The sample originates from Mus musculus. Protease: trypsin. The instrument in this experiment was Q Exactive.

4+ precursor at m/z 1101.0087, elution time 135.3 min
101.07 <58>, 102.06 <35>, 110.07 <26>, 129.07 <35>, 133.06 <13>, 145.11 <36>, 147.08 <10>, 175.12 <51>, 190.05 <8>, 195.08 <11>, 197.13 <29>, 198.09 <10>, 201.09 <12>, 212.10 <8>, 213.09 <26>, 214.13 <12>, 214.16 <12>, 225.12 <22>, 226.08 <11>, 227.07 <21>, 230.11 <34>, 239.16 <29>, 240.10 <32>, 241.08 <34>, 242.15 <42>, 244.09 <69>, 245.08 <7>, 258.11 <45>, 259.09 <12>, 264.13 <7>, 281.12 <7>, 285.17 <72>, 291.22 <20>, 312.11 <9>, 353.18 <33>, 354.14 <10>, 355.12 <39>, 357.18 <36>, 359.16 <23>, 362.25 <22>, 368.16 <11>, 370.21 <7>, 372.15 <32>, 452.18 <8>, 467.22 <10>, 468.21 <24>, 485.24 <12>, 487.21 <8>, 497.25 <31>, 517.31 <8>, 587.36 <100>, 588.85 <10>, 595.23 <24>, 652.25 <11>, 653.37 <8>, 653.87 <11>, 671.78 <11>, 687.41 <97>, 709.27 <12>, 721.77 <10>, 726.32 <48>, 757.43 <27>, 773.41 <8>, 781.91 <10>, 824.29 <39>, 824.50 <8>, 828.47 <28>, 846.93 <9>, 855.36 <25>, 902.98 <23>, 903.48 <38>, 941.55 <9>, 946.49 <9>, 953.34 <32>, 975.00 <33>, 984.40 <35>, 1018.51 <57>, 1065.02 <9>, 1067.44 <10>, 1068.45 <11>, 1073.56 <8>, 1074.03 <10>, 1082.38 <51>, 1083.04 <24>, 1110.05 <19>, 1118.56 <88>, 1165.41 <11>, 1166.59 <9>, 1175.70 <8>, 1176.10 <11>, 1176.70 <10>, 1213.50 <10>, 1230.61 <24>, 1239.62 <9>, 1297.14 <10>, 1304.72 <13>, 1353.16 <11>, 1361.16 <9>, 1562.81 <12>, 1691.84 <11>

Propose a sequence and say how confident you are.
[+144.1021]-S[+79.9663]APDGGDEETQEQLQDQIAESGSIEEEEK[+144.1021]TDNATLLR (firm)

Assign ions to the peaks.
101.07: Q immonium, 102.06: E immonium, 145.11: cleaved tag, 175.12: y1, 201.09: int(AE), 212.10: int(TQ-H2O), 213.09: int(PD), 214.16: int(QL-CO), 227.07: int(DE-H2O), 230.11: int(TQ), 240.10: int(QE-H2O), 241.08: int(EE-H2O), 242.15: int(QL), 244.09: int(QD), 245.08: int(DE), 258.11: int(QE), 259.09: int(EE), 285.17: b2-H3PO4, 312.11: b1, 357.18: int(LQD), 359.16: int(ETQ), 370.21: int(QLQ), 372.15: int(QDQ), 485.24: int(QLQD), 487.21: int(TQEQ), 497.25: b4-H3PO4, 595.23: b4, 652.25: b5, 687.41: y6, 709.27: b6, 726.32: b7-H3PO4, 781.91: y12^2+, 824.29: b7, 855.36: b8-H3PO4, 902.98: y14^2+, 903.48: y8, 946.49: y15^2+, 953.34: b8, 975.00: y16^2+, 984.40: b9-H3PO4, 1018.51: y17^2+, 1074.03: y18-H2O^2+, 1082.38: b9, 1083.04: y18^2+, 1110.05: y19-NH3^2+, 1118.56: y19^2+, 1165.41: b10-H2O, 1166.59: y20-NH3^2+, 1175.70: y9, 1176.70: y9 isotope, 1213.50: b11-H3PO4, 1230.61: y21-NH3^2+, 1304.72: y10, 1562.81: y12, 1691.84: y13

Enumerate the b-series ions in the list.
b1, b4, b5, b6, b7, b8 and b9.